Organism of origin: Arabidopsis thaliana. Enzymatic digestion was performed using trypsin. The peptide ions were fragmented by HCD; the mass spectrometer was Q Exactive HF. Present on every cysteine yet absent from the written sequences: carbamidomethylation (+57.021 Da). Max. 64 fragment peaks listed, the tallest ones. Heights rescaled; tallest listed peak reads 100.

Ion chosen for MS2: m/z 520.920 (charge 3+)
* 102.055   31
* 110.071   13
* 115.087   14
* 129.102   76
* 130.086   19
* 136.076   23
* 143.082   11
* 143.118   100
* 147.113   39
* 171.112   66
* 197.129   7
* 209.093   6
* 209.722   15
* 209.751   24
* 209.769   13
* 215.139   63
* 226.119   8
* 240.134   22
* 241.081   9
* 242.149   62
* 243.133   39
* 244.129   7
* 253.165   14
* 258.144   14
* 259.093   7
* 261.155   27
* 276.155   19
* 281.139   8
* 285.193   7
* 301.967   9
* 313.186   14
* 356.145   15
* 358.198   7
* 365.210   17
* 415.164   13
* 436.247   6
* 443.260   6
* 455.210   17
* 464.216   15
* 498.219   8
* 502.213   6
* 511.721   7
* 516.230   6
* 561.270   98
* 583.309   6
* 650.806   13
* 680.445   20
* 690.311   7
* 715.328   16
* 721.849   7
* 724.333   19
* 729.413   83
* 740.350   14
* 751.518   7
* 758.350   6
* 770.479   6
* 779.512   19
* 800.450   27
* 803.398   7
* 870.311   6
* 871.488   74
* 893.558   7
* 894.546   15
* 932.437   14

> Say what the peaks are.
y1 +K at 147.113 | y2 +E at 276.155 | y4 +GM at 464.216 | y5 +P at 561.270 | y5 2+ at 281.139 | y6 +E at 690.311 | y7 +L at 803.398 | y8 +E at 932.437 | y12 2+ at 724.333 | b2 +IE at 243.133 | b6 at 758.350 | y1-H2O at 129.102 | y1-NH3 at 130.086 | y2-H2O at 258.144 | y11-H2O 2+ at 650.806 | y12-H2O 2+ at 715.328 | b6-H2O at 740.350 | a2 at 215.139 | internal-EPGM at 415.164 | internal-EEEK at 516.230 | E immonium at 102.055

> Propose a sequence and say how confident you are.
IEEEKELEPGMEK (99%)

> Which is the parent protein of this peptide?
Ankyrin repeat family protein (At3g09550, A0A1I9LLR6), residues 12 to 24 (not unique: other genes encoding it, 1).

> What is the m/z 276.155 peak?
You are looking at y2 at m/z 276.155, which corresponds to the last 2 residues (EK), charge 1+.